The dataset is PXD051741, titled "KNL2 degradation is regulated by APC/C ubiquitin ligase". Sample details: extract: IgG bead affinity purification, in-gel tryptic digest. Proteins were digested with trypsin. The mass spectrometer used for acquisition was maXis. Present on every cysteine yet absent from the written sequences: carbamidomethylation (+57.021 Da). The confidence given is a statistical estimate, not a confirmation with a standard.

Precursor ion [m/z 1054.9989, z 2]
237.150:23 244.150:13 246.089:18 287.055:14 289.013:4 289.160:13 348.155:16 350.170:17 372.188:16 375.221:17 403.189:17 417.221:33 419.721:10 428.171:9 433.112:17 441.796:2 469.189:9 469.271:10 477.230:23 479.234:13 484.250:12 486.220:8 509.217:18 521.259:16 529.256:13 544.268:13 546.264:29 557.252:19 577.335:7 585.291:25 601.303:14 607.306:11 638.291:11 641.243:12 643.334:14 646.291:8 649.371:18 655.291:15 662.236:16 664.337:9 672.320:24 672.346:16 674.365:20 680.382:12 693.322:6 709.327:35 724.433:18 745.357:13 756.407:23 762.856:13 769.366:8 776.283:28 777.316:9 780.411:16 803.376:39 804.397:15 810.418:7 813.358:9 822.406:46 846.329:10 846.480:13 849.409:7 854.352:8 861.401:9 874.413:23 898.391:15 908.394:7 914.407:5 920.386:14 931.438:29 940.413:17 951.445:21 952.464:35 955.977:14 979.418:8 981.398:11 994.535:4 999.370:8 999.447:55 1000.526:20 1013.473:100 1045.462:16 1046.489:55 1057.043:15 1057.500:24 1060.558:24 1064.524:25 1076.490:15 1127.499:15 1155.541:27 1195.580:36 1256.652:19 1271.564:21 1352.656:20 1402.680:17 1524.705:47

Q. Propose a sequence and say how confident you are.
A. QLEDVSNQMLELYEQNR
Estimated confidence: 0.99

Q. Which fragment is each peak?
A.
- prec-NH3++, 1046.489
- y12+, 1524.705
- y6+, 822.406
- y13-H2O++, 803.376
- y9+, 1195.580
- y5+, 709.327
- y3+, 417.221
- y4+, 546.264
- b5+, 585.291
- y8+, 1064.524
- b6+, 672.320
- y7+, 951.445
- b9+, 1045.462
- y6-H2O+, 804.397
- b6-NH3+, 655.291
- y2+, 289.160
- y12++, 762.856
- b4-NH3+, 469.189
- y14-NH3++, 861.401
- b4+, 486.220
- b8+, 914.407